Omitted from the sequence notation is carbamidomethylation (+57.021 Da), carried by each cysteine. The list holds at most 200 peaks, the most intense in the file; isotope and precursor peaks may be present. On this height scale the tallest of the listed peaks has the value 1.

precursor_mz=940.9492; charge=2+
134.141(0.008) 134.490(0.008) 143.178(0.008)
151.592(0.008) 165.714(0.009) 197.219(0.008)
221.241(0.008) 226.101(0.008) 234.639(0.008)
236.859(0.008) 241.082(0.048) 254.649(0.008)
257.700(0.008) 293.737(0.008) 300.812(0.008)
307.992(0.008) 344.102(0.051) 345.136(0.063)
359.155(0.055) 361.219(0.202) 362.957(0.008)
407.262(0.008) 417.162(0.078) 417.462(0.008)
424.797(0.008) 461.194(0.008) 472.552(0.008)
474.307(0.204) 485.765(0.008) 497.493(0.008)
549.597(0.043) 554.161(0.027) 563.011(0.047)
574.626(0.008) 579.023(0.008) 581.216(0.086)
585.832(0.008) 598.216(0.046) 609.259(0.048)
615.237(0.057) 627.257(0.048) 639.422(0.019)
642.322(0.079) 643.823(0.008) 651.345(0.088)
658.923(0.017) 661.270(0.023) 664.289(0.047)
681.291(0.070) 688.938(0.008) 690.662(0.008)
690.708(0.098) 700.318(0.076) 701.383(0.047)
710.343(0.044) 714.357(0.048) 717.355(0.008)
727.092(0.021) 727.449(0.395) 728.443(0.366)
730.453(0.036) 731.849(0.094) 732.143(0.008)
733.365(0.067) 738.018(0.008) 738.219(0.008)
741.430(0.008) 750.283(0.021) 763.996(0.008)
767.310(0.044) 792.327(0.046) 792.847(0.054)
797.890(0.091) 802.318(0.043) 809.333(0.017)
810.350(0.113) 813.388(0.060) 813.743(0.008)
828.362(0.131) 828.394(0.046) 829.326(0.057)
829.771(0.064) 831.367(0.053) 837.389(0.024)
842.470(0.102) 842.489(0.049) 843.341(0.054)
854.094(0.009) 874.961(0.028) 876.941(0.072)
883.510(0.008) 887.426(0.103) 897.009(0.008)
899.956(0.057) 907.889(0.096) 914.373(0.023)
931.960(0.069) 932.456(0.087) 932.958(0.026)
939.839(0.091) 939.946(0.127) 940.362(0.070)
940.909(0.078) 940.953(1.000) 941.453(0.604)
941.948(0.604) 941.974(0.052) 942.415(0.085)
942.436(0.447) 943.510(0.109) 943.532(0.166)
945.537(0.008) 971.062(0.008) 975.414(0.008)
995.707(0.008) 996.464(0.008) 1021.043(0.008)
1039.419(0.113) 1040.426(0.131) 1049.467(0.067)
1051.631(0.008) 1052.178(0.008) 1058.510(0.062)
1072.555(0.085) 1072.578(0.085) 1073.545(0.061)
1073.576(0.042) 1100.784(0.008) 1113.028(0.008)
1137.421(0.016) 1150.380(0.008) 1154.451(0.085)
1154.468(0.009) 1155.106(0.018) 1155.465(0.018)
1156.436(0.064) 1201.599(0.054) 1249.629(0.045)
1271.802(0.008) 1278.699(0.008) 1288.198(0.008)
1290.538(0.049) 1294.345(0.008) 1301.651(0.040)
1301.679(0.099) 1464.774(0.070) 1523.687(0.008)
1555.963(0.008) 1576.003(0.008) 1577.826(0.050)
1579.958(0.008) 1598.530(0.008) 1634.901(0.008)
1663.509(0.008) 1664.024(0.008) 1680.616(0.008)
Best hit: TGEEYTQETDPGVLSVR 0.99
Mass error: +2.1 ppm
Share of listed intensity explained: 45%
Protein: Transaldolase (DAPK24_023870, A0AAV5R3E3)
Protein's organism: Pichia kluyveri
Order taken from the database: T1-E4, T6-Q7, P11-V13, S15-R17
Matched peaks: 361.219 is y3 | 474.307 is y4 | 727.449 is y7 | 842.470 is y8 | 943.510 is y9 | 1072.555 is y10 | 1301.679 is y12 | 651.345 is y12²⁺ | 417.162 is b4 | 809.333 is b7 | 1039.419 is b9 | 1154.451 is b10 | 642.322 is y12-H2O²⁺ | 1137.421 is b10-NH3 | 1290.538 is b12-H2O | 931.960 is precursor-H2O²⁺ | 940.953 is precursor²⁺ | 359.155 is int. TQE | 932.456 is precursor-H2O²⁺ M+1 | 932.958 is precursor-H2O²⁺ M+2 | 941.453 is precursor²⁺ M+1 | 941.948 is precursor²⁺ M+2 | 1040.426 is b9 M+1

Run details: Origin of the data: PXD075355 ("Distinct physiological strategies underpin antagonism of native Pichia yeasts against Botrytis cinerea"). The study's record names Pichia kudriavzevii and Pichia kluyveri. Sample conditions: material: cells from culture; treatment: mono-culture. The peptides come from proteins digested with trypsin. Data were collected on timsTOF Pro.